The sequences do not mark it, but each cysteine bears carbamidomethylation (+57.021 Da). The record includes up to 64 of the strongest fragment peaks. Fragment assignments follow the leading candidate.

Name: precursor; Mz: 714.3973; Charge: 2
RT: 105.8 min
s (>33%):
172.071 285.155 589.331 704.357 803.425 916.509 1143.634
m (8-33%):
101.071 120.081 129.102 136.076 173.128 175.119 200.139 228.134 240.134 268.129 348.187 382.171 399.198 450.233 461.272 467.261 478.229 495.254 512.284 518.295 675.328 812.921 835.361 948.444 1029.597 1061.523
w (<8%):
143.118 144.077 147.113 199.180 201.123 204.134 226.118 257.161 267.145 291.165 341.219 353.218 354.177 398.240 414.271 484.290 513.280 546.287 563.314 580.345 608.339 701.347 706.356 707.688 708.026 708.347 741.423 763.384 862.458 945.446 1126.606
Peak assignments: y10 (916.51) | y9 (803.43) | b3 (285.16) | y8 (704.36) | b2 (172.07) | y12 (1143.63) | y7 (589.33) | y4 (348.19) | b4 (399.20) | y11 (1029.60) | y6 (518.30) | b5 (512.28) | y1-H2O (129.10) | b5-NH3 (495.25) | int LN (228.13) | b4-NH3 (382.17) | b3-NH3 (268.13) | int LN-CO (200.14) | y5 (461.27) | y12-H2O 2+ (563.31) | a2 (144.08) | y1 (147.11) | int LNI (341.22) | b3-H2O (267.15) | a3 (257.16) | a5 (484.29) | b6-NH3 (608.34) | y3 (291.17) | int GLNI (398.24) | y2 (204.13) | y12-NH3 (1126.61)
Likeliest peptide: NGLNILVDAGIGSGK 99%
Mods: none; Mass error: +1.4 ppm; Matched intensity: 70%; Bond coverage: 13 of 14; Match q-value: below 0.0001; From protein: Metal-dependent hydrolase (BATR1942_12750, A0ABN3ZE40); Location: 59-73; Taxon: Bacillus atrophaeus; Observed mass: 1426.780 Da
Further peaks fit a co-eluting peptide: ASVEKGEFTQLICEELER, charge 3, m/z 713.35; its peaks: y1 (175.12) | y4 (546.29) | y5 (675.33) | b7 (701.35) | y6 (835.36) | y7 (948.44) | y8 (1061.52)

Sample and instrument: The sample analysed here came from Bacillus atrophaeus ATCC 9372. The protein sample was treated with trypsin for digestion. The measurements were made on Q Exactive HF.